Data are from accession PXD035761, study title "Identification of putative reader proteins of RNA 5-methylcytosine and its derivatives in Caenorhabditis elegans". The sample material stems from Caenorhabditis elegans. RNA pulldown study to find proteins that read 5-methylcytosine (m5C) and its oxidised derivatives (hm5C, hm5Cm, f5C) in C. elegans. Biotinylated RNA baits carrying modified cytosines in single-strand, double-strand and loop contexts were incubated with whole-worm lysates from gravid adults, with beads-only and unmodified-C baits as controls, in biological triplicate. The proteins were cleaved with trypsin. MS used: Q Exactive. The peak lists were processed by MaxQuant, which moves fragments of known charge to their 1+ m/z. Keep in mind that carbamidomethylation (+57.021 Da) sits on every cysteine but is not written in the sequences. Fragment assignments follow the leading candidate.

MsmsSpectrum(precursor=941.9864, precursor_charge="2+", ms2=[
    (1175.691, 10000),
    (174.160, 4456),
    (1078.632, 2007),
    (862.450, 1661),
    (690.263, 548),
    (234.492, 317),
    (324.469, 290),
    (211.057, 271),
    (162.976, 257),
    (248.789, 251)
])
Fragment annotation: 1078.632 [y9], 1175.691 [y10 +P], 690.263 [b7-H2O]
Putative IDs:
  TGFGTDEPPPIQQQVLR, 0.60